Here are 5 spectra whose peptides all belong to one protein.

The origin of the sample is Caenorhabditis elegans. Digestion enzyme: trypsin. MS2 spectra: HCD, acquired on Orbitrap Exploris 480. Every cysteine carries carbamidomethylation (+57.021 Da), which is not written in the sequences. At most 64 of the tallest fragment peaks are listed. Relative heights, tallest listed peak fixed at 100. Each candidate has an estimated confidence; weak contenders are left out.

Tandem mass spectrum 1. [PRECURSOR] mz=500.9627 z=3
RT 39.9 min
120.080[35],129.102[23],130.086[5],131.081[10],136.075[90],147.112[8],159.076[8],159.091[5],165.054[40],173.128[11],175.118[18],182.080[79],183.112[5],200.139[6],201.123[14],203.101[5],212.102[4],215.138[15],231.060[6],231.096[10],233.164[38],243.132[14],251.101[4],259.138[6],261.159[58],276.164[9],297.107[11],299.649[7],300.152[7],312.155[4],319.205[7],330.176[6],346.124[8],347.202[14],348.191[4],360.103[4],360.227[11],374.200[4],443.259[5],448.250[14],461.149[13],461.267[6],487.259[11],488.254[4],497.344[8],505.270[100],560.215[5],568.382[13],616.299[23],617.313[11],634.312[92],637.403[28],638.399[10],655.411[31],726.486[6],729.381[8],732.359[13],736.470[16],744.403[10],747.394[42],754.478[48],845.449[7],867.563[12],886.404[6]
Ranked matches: {"KLALAASVLEGTATR": 0.99}
Fragment assignments: 131.081 is int. AS-CO, 159.076 is int. AS, 175.118 is y_1, 215.138 is int. LE-CO, 243.132 is int. LE, 259.138 is y_2-NH3, 276.164 is y_2, 300.152 is int. LEG, 319.205 is b_7-H2O++, 330.176 is y_3-NH3, 347.202 is y_3, 374.200 is y_7++, 448.250 is y_4, 487.259 is y_5-H2O, 497.344 is b_5, 505.270 is y_5, 568.382 is b_6, 616.299 is y_6-H2O, 634.312 is y_6, 637.403 is b_7-H2O, 655.411 is b_7, 726.486 is a_8, 729.381 is y_7-H2O, 736.470 is b_8-H2O, 747.394 is y_7, 754.478 is b_8, 867.563 is b_9

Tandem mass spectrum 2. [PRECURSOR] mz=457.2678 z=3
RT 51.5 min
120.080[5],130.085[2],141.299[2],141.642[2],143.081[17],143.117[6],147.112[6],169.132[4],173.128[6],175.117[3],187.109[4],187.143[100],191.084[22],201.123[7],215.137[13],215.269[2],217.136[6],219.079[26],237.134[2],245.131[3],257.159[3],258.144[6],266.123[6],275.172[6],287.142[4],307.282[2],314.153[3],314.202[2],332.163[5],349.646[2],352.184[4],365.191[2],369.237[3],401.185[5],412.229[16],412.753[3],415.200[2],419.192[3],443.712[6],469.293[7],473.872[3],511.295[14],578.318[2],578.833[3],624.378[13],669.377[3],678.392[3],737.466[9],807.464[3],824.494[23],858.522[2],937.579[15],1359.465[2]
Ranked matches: {"TLSMLSLIVHQK": 0.99}
Fragment assignments: 130.085 is y_1-NH3, 147.112 is y_1, 173.128 is int. LS-CO, 187.143 is a_2, 191.084 is int. SM-CO, 201.123 is int. LS, 215.137 is b_2, 217.136 is int. ML-CO, 219.079 is int. SM, 237.134 is int. VH, 245.131 is int. ML, 257.159 is y_2-H2O, 258.144 is y_2-NH3, 266.123 is int. HQ, 275.172 is y_2, 314.153 is int. LSM-H2O, 332.163 is int. LSM, 365.191 is int. VHQ, 369.237 is y_6++, 412.229 is y_3, 412.753 is y_7++, 415.200 is b_4-H2O, 419.192 is int. SMLS, 469.293 is y_8++, 511.295 is y_4, 624.378 is y_5, 737.466 is y_6, 807.464 is y_7-NH3, 824.494 is y_7, 937.579 is y_8

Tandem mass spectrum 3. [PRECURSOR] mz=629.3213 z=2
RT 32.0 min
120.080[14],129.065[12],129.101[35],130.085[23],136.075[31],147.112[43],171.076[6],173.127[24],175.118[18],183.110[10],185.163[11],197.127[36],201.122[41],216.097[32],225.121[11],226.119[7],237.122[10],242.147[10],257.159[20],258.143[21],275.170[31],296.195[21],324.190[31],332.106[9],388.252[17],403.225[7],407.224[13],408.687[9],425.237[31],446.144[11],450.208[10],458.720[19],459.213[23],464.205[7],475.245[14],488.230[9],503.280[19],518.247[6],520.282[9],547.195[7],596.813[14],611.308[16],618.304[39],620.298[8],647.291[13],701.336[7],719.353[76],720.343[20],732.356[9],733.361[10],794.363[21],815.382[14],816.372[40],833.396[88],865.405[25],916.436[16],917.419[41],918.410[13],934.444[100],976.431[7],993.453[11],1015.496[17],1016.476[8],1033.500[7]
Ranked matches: {"(pyro)-QIVTNTDDIQK": 0.99}
Fragment assignments: 129.101 is y_1-H2O, 130.085 is y_1-NH3, 147.112 is y_1, 173.127 is int. VT-CO, 183.110 is int. VT-H2O, 197.127 is a_2, 201.122 is int. VT, 216.097 is int. TN, 225.121 is b_2, 242.147 is int. IQ, 257.159 is y_2-H2O, 258.143 is y_2-NH3, 275.170 is y_2, 296.195 is a_3, 324.190 is b_3, 332.106 is int. TDD, 388.252 is y_3, 407.224 is b_4-H2O, 408.687 is y_7-NH3++, 425.237 is b_4, 458.720 is y_8-H2O++, 459.213 is y_8-NH3++, 503.280 is y_4, 618.304 is y_5, 701.336 is y_6-H2O, 719.353 is y_6, 815.382 is y_7-H2O, 816.372 is y_7-NH3, 833.396 is y_7, 916.436 is y_8-H2O, 917.419 is y_8-NH3, 934.444 is y_8, 1015.496 is y_9-H2O, 1016.476 is y_9-NH3

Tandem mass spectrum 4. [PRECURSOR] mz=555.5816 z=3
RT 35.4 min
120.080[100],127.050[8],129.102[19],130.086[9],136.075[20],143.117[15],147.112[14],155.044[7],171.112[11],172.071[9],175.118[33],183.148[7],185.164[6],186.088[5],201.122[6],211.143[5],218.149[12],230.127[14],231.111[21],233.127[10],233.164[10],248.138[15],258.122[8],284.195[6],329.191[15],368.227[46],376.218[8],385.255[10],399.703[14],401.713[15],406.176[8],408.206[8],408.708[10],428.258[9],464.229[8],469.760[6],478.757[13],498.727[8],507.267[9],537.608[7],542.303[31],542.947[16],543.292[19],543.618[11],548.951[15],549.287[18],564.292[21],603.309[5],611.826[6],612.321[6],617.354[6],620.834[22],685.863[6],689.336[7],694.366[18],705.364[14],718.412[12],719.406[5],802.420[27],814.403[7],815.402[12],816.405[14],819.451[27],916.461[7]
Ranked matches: {"GNDDEFANPYNVGPR": 0.99}
Fragment assignments: 120.080 is F immonium, 136.075 is Y immonium, 155.044 is b_2-NH3, 172.071 is b_2, 175.118 is y_1, 329.191 is y_3, 401.713 is y_7++, 428.258 is y_4, 542.303 is y_5, 705.364 is y_6, 802.420 is y_7, 916.461 is y_8

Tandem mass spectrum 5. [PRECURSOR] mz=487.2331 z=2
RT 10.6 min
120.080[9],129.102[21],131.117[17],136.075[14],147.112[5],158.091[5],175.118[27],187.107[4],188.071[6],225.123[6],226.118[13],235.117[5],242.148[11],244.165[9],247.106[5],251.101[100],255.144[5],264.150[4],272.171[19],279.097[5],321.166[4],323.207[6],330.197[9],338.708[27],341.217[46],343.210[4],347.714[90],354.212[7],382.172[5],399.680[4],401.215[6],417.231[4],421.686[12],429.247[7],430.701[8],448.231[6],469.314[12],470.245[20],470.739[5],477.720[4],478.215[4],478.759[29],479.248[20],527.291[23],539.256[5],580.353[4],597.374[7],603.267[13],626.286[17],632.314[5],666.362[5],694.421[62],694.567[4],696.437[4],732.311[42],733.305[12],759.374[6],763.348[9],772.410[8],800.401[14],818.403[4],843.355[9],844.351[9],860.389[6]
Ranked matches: {"LQESDEPR": 0.99}
Fragment assignments: 158.091 is y_1-NH3, 175.118 is y_1, 225.123 is b_2-NH3, 242.148 is b_2, 255.144 is y_2-NH3, 272.171 is y_2, 401.215 is y_3, 421.686 is y_7-H2O++, 603.267 is y_5, 732.311 is y_6

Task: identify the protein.
Transcription termination factor 2 (CELE_T23H2.3, P91494).

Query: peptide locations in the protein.
LQESDEPR (114-121), TLSMLSLIVHQK (405-416), QIVTNTDDIQK (688-698), GNDDEFANPYNVGPR (709-723), KLALAASVLEGTATR (964-978).

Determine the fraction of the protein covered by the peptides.
The peptides cover 61 of the 1001 residues, i.e. 6%.